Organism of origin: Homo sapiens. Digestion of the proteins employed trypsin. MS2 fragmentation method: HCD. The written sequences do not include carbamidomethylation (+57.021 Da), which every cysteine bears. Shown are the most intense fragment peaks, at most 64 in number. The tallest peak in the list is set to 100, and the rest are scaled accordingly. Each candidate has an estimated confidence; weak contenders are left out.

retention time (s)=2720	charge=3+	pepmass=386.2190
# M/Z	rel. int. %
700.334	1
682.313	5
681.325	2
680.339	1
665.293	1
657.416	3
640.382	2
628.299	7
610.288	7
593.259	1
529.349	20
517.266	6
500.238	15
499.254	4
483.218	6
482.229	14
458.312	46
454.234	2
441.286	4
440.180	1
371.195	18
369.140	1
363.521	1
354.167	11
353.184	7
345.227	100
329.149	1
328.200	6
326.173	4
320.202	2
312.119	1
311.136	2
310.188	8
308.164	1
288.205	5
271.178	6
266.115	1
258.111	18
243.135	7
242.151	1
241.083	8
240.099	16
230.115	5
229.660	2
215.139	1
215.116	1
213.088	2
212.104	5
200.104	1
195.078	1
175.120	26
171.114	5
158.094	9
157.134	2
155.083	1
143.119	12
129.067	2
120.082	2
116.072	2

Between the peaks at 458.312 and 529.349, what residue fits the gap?
Observed 71.037, residue mass 71.037, matched to alanine (A).

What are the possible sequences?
{"QELEQALGIR": "confident, 99%"}

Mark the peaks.
143.119 (int(LG-CO)), 158.094 (y1-NH3+), 171.114 (int(LG)), 175.120 (y1+), 200.104 (int(QA)), 215.139 (int(EL-CO)), 229.660 (y4++), 230.115 (a2+), 240.099 (b2-H2O+), 241.083 (b2-NH3+), 242.151 (int(ALG)), 243.135 (int(EL)), 258.111 (b2+), 271.178 (y2-NH3+), 288.205 (y2+), 311.136 (int(EQA-H2O)), 328.200 (y3-NH3+), 329.149 (int(EQA)), 345.227 (y3+), 353.184 (b3-H2O+), 354.167 (b3-NH3+), 371.195 (b3+), 441.286 (y4-NH3+), 458.312 (y4+), 482.229 (b4-H2O+), 500.238 (b4+), 529.349 (y5+), 610.288 (b5-H2O+), 628.299 (b5+), 640.382 (y6-NH3+), 681.325 (b6-H2O+), 682.313 (b6-NH3+)

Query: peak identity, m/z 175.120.
At m/z 175.120: y1+, corresponding to the last residue (R), charge 1+.

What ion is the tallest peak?
m/z 345.227 corresponds to y3+, i.e. the last 3 residues (GIR), charge 1+.

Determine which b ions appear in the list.
b2, b3, b4 and b5.